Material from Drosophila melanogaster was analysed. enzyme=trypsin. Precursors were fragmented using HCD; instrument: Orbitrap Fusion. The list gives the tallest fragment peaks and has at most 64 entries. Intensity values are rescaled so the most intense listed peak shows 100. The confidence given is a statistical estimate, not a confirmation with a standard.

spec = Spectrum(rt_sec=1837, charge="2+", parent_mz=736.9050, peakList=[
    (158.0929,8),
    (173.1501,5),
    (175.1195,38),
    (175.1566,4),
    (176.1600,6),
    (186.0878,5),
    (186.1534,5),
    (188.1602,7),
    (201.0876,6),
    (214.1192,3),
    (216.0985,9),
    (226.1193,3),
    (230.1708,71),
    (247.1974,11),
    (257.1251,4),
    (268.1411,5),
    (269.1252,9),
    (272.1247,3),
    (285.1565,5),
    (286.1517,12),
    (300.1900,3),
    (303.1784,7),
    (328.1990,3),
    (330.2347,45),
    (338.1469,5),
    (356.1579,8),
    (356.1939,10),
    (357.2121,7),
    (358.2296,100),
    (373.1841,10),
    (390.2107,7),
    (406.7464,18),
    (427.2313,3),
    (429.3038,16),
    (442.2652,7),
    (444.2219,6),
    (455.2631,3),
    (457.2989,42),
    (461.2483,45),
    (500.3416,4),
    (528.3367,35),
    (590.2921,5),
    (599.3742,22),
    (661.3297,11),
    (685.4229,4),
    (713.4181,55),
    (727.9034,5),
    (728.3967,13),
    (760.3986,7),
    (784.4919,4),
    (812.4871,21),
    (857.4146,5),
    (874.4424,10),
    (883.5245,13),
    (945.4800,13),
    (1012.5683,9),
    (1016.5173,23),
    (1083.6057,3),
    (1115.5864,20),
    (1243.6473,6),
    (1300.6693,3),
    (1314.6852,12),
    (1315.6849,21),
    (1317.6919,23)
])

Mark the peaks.
b1 358.23
cleaved tag 230.17
b5 713.42
y4 461.25
a1 330.23
b2 457.30
y1 175.12
b3 528.34
y10 1016.52
b4 599.37
b6 812.49
y11 1115.59
a2 429.30
b7 883.52
y9 945.48
precursor-NH3++ 728.40
y2-NH3 286.15
y6 661.33
y3-NH3 373.18
y8 874.44
int VAAN 356.19
int SQ 216.10
b8 1012.57
y1-NH3 158.09
y2 303.18
y3 390.21
y7 760.40
int AE 201.09
y4-NH3 444.22
int AN 186.09
int ANV 285.16
precursor-H2O++ 727.90
y5 590.29
y8-NH3 857.41
int AAN 257.13
a6 784.49
a5 685.42
a3 500.34
int AEA 272.12
b9 1083.61
int NV 214.12

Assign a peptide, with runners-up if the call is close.
- (tmt)-QVAANVAEASQR (almost certain, 99%)

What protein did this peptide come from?
RH51979p (CG1648, Q8IGD2), residues 131 to 142 (not unique: other genes encoding it, 2).